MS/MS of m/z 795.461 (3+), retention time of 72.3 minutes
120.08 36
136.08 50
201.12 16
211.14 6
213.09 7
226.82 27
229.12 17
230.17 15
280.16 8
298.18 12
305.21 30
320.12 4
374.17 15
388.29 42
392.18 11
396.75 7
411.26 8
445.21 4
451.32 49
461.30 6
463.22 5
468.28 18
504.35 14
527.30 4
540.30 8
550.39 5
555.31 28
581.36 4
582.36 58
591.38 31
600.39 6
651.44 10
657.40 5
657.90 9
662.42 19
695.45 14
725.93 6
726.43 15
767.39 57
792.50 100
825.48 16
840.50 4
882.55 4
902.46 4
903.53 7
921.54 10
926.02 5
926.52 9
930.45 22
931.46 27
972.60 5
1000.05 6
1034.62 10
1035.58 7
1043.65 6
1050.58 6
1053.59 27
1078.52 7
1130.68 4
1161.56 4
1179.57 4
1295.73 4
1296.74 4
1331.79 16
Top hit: EVYASAK(tmtpro)PTVLEPIMK(tmtpro)
Reliability: firm, 99%
PTMs: a TMTpro tag on K7 and a TMTpro tag on K16
Formula: C97[13C]14H184N20[15N]4O30S
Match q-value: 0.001
Taxon: Bdellovibrio bacteriovorus
Neutral mass: 2383.361 Da
Assigned peaks: {"y_1": 451.32, "y_2": 582.36, "y_3": 695.45, "y_4": 792.50, "y_4++": 396.75, "y_5": 921.54, "y_6": 1034.62, "y_9": 1331.79, "y_10++": 882.55, "b_2": 229.12, "b_3": 392.18, "b_4": 463.22, "b_7": 1053.59, "b_7++": 527.30, "y_5-H2O": 903.53, "y_9-H2O++": 657.40, "b_3-H2O": 374.17, "b_4-H2O": 445.21, "b_7-H2O": 1035.58, "a_2": 201.12, "internal-PI": 211.14, "internal-PTV-H2O": 280.16, "internal-PTV": 298.18, "internal-PTVL": 411.26, "internal-AK(tmtpro)": 504.35, "internal-PTVLE": 540.30, "internal-SAK(tmtpro)": 591.38, "internal-ASAK(tmtpro)": 662.42, "Imm-Y": 136.08, "whole tag": 305.21}

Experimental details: Proteins were digested with trypsin. The mass spectrometer was Orbitrap Fusion Lumos.